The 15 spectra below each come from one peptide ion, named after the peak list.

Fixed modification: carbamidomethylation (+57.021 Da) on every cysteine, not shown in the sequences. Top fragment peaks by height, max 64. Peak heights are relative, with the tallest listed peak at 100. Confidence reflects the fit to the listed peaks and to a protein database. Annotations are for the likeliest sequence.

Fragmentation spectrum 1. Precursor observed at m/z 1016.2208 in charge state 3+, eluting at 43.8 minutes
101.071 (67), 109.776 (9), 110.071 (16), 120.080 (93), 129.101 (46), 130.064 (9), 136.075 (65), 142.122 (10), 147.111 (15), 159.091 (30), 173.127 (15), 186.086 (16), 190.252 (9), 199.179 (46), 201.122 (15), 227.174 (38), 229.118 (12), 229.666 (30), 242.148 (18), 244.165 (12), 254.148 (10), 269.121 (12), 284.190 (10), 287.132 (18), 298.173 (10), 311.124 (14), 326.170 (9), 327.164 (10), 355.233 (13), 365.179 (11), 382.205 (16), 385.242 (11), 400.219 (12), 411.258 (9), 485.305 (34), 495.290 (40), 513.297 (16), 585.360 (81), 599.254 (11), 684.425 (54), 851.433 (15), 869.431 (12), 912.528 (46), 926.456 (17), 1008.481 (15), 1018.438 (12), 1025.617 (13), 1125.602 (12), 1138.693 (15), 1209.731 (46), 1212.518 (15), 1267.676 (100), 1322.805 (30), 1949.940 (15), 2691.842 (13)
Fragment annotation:
* 101.07 = Q immonium
* 110.07 = H immonium
* 129.10 = y1-H2O
* 147.11 = y1
* 186.09 = int QG
* 199.18 = a2
* 201.12 = int LD-CO
* 227.17 = b2
* 229.12 = int LD
* 242.15 = int LQ
* 269.12 = int QGT-H2O
* 287.13 = int QGT
* 326.17 = int PDL
* 355.23 = b3
* 400.22 = int LQGT
* 485.31 = a5
* 495.29 = b5-H2O
* 513.30 = b5
* 585.36 = y5
* 684.43 = y6
* 912.53 = y8
* 1025.62 = y9
* 1138.69 = y10
* 1209.73 = y11
* 1267.68 = y25++
* 1322.81 = y12
Assignment: LLQGTPGMSGATITSDGHIALILDVPDLLK
How sure: fairly high

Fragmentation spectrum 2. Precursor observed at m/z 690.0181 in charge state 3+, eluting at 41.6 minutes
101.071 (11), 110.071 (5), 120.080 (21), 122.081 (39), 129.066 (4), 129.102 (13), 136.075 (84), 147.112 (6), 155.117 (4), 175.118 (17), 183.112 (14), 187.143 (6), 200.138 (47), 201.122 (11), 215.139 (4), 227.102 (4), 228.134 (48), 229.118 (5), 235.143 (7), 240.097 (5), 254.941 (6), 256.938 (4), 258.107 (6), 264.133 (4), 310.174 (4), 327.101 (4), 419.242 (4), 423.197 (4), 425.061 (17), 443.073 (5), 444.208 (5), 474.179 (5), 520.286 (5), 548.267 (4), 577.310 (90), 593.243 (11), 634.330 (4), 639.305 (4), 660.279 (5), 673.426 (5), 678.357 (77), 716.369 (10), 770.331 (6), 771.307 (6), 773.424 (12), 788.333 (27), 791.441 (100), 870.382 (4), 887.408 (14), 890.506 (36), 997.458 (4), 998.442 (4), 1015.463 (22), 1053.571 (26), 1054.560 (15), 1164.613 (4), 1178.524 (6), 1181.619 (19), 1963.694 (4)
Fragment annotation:
* 101.07 = Q immonium
* 136.08 = Y immonium
* 175.12 = y1
* 183.11 = int LS-H2O
* 187.14 = int LT-CO
* 200.14 = a2
* 201.12 = int LS
* 215.14 = int LT
* 228.13 = b2
* 229.12 = int EV
* 240.10 = int EQ-H2O
* 258.11 = int EQ
* 419.24 = y3
* 474.18 = int SEQE
* 520.29 = y4
* 577.31 = y5
* 678.36 = y6
* 770.33 = b7-H2O
* 771.31 = b7-NH3
* 773.42 = y7-H2O
* 788.33 = b7
* 791.44 = y7
* 870.38 = b8-NH3
* 887.41 = b8
* 890.51 = y8
* 997.46 = b9-H2O
* 998.44 = b9-NH3
* 1015.46 = b9
* 1053.57 = y9
* 1164.61 = y10-NH3
* 1178.52 = b10
* 1181.62 = y10
Assignment: NLSSEQEVQYVLTGTMLR
How sure: high

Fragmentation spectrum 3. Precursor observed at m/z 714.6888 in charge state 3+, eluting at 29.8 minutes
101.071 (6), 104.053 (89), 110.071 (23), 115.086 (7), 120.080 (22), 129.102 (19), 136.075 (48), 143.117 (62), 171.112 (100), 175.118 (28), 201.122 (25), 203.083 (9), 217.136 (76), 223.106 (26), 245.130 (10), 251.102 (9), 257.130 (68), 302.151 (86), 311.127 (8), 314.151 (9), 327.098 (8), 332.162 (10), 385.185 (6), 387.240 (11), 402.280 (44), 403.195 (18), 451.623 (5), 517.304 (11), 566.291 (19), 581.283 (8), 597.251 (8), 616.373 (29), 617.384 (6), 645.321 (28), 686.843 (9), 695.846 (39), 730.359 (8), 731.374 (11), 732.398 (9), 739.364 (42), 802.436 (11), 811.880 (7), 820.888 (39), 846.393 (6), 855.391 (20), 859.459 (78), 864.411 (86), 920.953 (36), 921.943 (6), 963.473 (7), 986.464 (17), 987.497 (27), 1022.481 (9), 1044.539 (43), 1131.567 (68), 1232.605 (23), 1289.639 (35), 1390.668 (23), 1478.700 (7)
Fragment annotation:
* 101.07 = Q immonium
* 104.05 = M immonium
* 136.08 = Y immonium
* 143.12 = a2
* 171.11 = b2
* 175.12 = y1
* 201.12 = int IS
* 203.08 = int AM
* 217.14 = int MI-CO
* 223.11 = int SY-CO
* 245.13 = int MI
* 251.10 = int SY
* 302.15 = b3
* 314.15 = int MIS-H2O
* 332.16 = int MIS
* 402.28 = y3
* 403.20 = int AMIS
* 517.30 = y4
* 566.29 = y11++
* 616.37 = y5
* 645.32 = y13++
* 686.84 = y14-H2O++
* 695.85 = y14++
* 730.36 = y15-H2O++
* 739.36 = y15++
* 802.44 = y7
* 811.88 = y16-H2O++
* 820.89 = y16++
* 855.39 = y17-H2O++
* 859.46 = y8
* 864.41 = y17++
* 920.95 = y18++
* 986.46 = y19++
* 1044.54 = y10
* 1131.57 = y11
* 1232.61 = y12
* 1289.64 = y13
* 1390.67 = y14
Assignment: VAMISYSTGTSGQGADVDKVR
How sure: high

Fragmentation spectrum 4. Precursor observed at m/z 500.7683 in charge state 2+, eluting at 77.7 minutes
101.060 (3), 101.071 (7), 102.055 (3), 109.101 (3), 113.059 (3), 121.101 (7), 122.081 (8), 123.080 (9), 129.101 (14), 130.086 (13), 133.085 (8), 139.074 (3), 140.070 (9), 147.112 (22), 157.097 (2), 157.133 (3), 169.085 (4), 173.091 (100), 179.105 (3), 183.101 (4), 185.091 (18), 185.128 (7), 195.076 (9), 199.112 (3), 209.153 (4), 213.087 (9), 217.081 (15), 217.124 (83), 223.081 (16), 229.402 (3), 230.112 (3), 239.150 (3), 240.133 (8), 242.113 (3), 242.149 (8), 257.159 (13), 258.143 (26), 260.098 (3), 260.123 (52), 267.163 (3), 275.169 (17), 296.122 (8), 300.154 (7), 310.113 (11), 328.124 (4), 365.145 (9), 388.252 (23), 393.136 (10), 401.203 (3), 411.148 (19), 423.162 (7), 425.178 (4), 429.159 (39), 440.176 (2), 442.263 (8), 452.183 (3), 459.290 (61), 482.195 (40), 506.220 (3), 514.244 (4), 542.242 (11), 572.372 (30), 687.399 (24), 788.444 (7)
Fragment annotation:
* 101.07 = Q immonium
* 129.10 = y1-H2O
* 130.09 = y1-NH3
* 147.11 = y1
* 185.09 = a2
* 195.08 = b2-H2O
* 213.09 = b2
* 257.16 = y2-H2O
* 258.14 = y2-NH3
* 275.17 = y2
* 296.12 = b3-H2O
* 300.15 = int DLA
* 388.25 = y3
* 401.20 = int TDLA
* 411.15 = b4-H2O
* 429.16 = b4
* 442.26 = y4-NH3
* 459.29 = y4
* 514.24 = a5
* 542.24 = b5
* 572.37 = y5
* 687.40 = y6
* 788.44 = y7
Assignment: [Gln->pyro-Glu]-QTTDLALQK
How sure: high

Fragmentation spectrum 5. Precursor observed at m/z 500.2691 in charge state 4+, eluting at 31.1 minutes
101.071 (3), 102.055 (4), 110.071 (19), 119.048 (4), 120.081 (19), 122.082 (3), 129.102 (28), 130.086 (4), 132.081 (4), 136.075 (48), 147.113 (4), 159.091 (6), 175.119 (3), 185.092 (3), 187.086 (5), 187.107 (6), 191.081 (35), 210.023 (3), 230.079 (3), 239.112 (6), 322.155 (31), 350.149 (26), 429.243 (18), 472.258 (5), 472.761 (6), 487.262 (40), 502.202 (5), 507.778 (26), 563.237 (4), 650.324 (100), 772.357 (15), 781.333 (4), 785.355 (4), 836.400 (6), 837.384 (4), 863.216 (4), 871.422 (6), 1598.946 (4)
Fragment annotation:
* 110.07 = H immonium
* 129.10 = y1-H2O
* 130.09 = y1-NH3
* 147.11 = y1
* 239.11 = b2
* 429.24 = y4
* 472.26 = b9++
* 472.76 = b9++ isotope
* 507.78 = b10++
* 772.36 = y7
* 871.42 = y8
Assignment: THLLHAVGNAIVDNNPNAK
How sure: fairly high

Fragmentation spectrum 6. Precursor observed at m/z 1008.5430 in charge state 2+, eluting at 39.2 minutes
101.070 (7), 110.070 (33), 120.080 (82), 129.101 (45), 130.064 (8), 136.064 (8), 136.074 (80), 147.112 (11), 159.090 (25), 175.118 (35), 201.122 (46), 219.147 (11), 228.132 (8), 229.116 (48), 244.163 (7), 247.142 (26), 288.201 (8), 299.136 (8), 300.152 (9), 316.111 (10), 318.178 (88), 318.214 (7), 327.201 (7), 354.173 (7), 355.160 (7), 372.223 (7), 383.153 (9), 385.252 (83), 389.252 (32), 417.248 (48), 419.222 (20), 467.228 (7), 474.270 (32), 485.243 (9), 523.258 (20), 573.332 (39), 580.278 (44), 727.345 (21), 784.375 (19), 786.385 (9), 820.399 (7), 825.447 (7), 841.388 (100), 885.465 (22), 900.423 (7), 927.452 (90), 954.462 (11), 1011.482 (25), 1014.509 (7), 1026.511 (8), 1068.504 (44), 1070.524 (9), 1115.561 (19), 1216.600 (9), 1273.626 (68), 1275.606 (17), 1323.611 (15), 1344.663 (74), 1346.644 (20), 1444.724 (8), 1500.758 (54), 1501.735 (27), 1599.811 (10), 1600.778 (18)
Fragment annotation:
* 120.08 = F immonium
* 175.12 = y1
* 201.12 = int ID-CO
* 219.15 = a2
* 228.13 = int NI
* 229.12 = int ID
* 247.14 = b2
* 288.20 = y2
* 318.18 = b3
* 327.20 = int AVVG
* 385.25 = y3
* 389.25 = a4
* 417.25 = b4
* 573.33 = b6
* 885.47 = y8
* 1014.51 = y9
* 1115.56 = y10
* 1216.60 = y11
* 1273.63 = y12
* 1344.66 = y13
* 1500.76 = y15
* 1599.81 = y16
Assignment: VFAVVGVAGTTETGNIDPLR
How sure: high

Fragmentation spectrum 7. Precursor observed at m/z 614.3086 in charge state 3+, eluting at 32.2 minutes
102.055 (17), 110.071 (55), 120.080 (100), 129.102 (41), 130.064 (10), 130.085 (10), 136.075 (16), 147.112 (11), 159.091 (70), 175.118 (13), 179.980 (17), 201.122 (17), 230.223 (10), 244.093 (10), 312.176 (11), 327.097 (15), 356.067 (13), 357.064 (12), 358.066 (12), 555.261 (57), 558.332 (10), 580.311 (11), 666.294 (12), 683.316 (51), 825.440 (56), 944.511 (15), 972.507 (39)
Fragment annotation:
* 102.06 = E immonium
* 110.07 = H immonium
* 120.08 = F immonium
* 159.09 = W immonium
* 175.12 = y1
* 201.12 = int SL
* 244.09 = int GGE
* 312.18 = y2
* 555.26 = y5
* 666.29 = y6-NH3
* 683.32 = y6
* 825.44 = b7
* 944.51 = a8
* 972.51 = b8
Assignment: IRPESLEFWQGGEHR
How sure: fairly high

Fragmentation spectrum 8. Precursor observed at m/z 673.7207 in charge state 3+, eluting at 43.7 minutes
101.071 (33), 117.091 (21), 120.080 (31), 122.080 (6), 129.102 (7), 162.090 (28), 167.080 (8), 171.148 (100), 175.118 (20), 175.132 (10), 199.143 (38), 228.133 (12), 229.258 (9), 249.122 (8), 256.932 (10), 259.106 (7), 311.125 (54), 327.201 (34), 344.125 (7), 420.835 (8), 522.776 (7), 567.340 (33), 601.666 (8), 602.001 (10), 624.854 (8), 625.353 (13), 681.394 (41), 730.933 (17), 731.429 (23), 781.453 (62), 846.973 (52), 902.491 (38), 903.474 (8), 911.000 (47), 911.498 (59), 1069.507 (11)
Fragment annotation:
* 101.07 = Q immonium
* 120.08 = F immonium
* 171.15 = a2
* 175.12 = y1
* 199.14 = b2
* 228.13 = int VQ
* 249.12 = int FT
* 327.20 = b3
* 567.34 = y10++
* 624.85 = y11++
* 681.39 = y12++
* 730.93 = y13++
* 731.43 = y6-H2O
* 781.45 = y14++
* 846.97 = y15++
* 902.49 = y16-NH3++
* 911.00 = y16++
* 911.50 = y16++ isotope
Assignment: VVQMTVIDVLATGFTLRR
How sure: fairly high

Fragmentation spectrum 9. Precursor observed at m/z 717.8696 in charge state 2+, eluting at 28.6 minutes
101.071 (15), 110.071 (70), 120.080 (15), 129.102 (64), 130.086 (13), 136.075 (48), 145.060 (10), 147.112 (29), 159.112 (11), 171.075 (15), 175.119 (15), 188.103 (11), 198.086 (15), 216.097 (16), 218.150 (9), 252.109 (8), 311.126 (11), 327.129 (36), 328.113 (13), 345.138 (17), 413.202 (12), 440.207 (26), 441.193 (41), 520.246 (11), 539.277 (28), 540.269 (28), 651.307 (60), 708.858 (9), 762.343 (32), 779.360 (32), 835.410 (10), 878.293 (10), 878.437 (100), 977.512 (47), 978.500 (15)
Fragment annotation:
* 101.07 = a1
* 129.10 = y1-H2O
* 130.09 = y1-NH3
* 145.06 = int GS
* 147.11 = y1
* 188.10 = a2
* 198.09 = b2-H2O
* 216.10 = b2
* 218.15 = y2
* 327.13 = b3-H2O
* 328.11 = b3-NH3
* 345.14 = b3
* 440.21 = b4-H2O
* 441.19 = b4-NH3
* 539.28 = b5-H2O
* 540.27 = b5-NH3
* 651.31 = y7
* 708.86 = p-H2O++
* 762.34 = y8-NH3
* 779.36 = y8
* 878.44 = y9
* 977.51 = y10
Assignment: QSELVVQGSASMAK
How sure: high

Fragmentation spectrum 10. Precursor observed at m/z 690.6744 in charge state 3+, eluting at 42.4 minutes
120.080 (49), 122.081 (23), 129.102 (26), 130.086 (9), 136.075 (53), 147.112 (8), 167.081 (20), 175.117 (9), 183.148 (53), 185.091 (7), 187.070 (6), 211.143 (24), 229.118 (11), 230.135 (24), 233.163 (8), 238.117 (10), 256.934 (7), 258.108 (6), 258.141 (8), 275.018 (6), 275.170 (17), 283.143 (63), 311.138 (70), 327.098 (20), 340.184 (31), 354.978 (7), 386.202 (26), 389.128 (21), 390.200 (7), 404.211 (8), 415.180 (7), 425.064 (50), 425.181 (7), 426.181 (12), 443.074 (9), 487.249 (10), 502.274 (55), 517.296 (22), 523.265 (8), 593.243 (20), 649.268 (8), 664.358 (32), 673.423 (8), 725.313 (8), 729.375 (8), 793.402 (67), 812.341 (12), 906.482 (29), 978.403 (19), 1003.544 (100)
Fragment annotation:
* 120.08 = F immonium
* 129.10 = y1-H2O
* 130.09 = y1-NH3
* 136.08 = Y immonium
* 147.11 = y1
* 167.08 = int SP-H2O
* 183.15 = int PL-CO
* 185.09 = int SP
* 187.07 = int DA
* 211.14 = int PL
* 229.12 = int ID
* 258.11 = int EQ
* 258.14 = y2-NH3
* 275.17 = y2
* 283.14 = a2
* 311.14 = b2
* 340.18 = int PLE
* 386.20 = y3-H2O
* 389.13 = int DADS
* 390.20 = int LEF
* 404.21 = y3
* 415.18 = int IDAD
* 502.27 = y8++
* 517.30 = y4
* 664.36 = y5
* 725.31 = b6
* 729.38 = int PLEFLE
* 793.40 = y6
* 812.34 = b7
* 906.48 = y7
* 978.40 = b9-H2O
* 1003.54 = y8
Assignment: YFIDADSPSAPLEFLEQK
How sure: high

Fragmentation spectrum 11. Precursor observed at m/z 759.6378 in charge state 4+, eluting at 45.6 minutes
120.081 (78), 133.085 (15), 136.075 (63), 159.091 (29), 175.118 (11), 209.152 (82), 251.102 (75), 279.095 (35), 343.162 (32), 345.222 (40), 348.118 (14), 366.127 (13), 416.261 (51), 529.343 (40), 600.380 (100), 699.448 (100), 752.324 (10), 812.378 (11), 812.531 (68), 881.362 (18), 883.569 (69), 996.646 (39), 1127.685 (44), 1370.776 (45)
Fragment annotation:
* 120.08 = F immonium
* 136.08 = Y immonium
* 159.09 = W immonium
* 175.12 = y1
* 251.10 = a2
* 279.10 = b2
* 345.22 = y3
* 348.12 = b3-H2O
* 366.13 = b3
* 416.26 = y4
* 529.34 = y5
* 600.38 = y6
* 699.45 = y7
* 812.53 = y8
* 881.36 = b8-H2O
* 883.57 = y9
* 996.65 = y10
* 1127.69 = y11
Assignment: DYSFAESVVYGFGSGVGWMLAIVALAGIR
How sure: fairly high

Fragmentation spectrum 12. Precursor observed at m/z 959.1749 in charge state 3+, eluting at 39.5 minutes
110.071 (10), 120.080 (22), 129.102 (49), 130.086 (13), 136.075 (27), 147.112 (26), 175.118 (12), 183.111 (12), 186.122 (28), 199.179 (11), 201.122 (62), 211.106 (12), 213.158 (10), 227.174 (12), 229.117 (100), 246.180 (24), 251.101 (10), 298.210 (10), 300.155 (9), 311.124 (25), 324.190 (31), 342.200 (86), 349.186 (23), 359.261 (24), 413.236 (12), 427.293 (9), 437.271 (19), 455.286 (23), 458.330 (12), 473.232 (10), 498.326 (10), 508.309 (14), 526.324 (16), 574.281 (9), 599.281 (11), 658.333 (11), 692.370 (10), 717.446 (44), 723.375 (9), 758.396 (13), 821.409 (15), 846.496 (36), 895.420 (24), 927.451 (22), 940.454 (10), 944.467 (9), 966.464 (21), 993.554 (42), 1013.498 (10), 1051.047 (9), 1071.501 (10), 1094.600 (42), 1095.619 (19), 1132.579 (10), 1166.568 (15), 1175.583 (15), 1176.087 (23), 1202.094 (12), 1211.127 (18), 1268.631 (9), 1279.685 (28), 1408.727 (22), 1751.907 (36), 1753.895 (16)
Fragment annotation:
* 120.08 = F immonium
* 129.10 = y1-H2O
* 130.09 = y1-NH3
* 136.08 = Y immonium
* 147.11 = y1
* 186.12 = int GK
* 199.18 = int LL-CO
* 201.12 = a2
* 211.11 = b2-H2O
* 213.16 = int VL
* 227.17 = int LL
* 229.12 = b2
* 246.18 = y2
* 251.10 = int SY
* 298.21 = int LLA
* 324.19 = b3-H2O
* 342.20 = b3
* 349.19 = int YGK
* 359.26 = y3
* 437.27 = b4-H2O
* 455.29 = b4
* 458.33 = y4
* 498.33 = a5
* 508.31 = b5-H2O
* 526.32 = b5
* 717.45 = y7
* 758.40 = b7-H2O
* 846.50 = y8
* 993.55 = y9
* 1094.60 = y10
* 1175.58 = y21++
* 1176.09 = y21++ isotope
* 1202.09 = y22-H2O++
* 1279.69 = y12
* 1408.73 = y13
* 1751.91 = y16
Assignment: EVLLASYYGKPFVEGQTFEGTTVIVK
How sure: high

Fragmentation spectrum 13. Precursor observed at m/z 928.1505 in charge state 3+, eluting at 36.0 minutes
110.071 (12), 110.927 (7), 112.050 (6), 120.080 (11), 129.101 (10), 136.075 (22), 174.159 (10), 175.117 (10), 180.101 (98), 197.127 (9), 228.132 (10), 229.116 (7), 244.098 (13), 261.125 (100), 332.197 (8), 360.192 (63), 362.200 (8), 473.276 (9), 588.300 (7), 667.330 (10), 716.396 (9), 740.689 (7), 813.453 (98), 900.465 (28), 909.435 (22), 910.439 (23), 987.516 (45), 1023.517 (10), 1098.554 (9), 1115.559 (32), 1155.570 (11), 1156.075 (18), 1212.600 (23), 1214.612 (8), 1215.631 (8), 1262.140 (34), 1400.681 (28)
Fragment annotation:
* 110.07 = H immonium
* 175.12 = y1
* 197.13 = b2-CH4SO
* 228.13 = int QV
* 229.12 = int ID
* 261.13 = b2
* 332.20 = a3
* 360.19 = b3
* 473.28 = b4
* 588.30 = b5
* 716.40 = y7
* 813.45 = y8
* 987.52 = y10
* 1098.55 = y11-NH3
* 1115.56 = y11
* 1155.57 = b22++
* 1156.08 = b22++ isotope
Assignment: IM[Oxidation]VIDSIQVMHVADVQSSPGSVAQVR
How sure: fairly high

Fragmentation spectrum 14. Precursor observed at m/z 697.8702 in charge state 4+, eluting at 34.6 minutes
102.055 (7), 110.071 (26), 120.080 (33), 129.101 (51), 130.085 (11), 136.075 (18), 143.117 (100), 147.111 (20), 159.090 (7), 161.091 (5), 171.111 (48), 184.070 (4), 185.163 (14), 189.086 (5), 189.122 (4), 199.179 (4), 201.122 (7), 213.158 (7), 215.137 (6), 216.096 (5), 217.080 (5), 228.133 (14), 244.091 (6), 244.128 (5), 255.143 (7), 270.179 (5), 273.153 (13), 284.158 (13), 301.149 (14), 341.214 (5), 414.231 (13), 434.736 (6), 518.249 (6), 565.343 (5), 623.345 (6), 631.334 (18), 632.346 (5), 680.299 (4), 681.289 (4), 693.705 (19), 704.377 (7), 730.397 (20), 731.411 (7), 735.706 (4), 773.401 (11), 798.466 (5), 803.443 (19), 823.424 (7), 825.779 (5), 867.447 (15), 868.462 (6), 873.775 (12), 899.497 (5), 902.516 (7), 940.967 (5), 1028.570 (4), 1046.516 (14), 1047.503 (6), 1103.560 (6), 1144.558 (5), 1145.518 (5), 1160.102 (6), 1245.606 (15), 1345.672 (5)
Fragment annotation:
* 102.06 = E immonium
* 110.07 = H immonium
* 129.10 = y1-H2O
* 130.09 = y1-NH3
* 136.08 = Y immonium
* 143.12 = a2
* 147.11 = y1
* 171.11 = b2
* 185.16 = int VI-CO
* 201.12 = int VT
* 213.16 = int VI
* 216.10 = int TN
* 228.13 = b3
* 244.13 = int DK
* 270.18 = int GVI
* 301.15 = int DKG
* 341.21 = int IIN
* 414.23 = int VVTN
* 518.25 = y5
* 631.33 = y6
* 730.40 = y7
* 735.71 = y20+++
* 773.40 = y21+++
* 1046.52 = y19++
* 1144.56 = y10
* 1245.61 = y11
Assignment: GLGSGVIINADKGYVVTNYHVINGAEK
How sure: fairly high

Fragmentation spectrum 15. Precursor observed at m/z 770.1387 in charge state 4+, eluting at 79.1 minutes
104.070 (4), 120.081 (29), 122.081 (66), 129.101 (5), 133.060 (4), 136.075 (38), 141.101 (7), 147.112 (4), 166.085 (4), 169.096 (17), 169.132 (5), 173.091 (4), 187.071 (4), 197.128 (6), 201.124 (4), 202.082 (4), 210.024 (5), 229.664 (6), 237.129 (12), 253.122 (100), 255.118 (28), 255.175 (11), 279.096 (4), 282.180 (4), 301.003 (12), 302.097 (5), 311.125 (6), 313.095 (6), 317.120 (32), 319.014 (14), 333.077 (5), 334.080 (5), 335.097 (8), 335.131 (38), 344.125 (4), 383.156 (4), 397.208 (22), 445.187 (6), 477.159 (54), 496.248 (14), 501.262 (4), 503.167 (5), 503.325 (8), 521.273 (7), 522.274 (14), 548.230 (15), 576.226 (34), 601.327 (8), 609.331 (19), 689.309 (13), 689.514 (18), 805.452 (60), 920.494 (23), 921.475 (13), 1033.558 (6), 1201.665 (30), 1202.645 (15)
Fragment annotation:
* 120.08 = F immonium
* 136.08 = Y immonium
* 282.18 = int LPA
* 302.10 = int DGE
* 344.13 = b3-H2O
* 397.21 = int GELP
* 477.16 = b4
* 496.25 = y4
* 548.23 = a5
* 576.23 = b5
* 601.33 = y11++
* 609.33 = y5
* 689.31 = b6
* 805.45 = y7
* 1033.56 = y9
Assignment: [Gln->pyro-Glu]-QSYDVIINSTSASLDGELPAIDPVIFSSR
How sure: fairly high

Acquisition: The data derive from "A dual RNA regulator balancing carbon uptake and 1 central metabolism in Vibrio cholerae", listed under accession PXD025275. Sample from Vibrio cholerae O1 biovar El Tor str. N16961. Conditions of this sample: material: cell lysate immunoprecipitate; genotype: wild type with empty vector control; treatment: anti-FLAG pull-down; medium: LB; time: mid-log phase. Digestion protease: trypsin. Fragment spectra were generated by HCD and measured on Q Exactive Plus.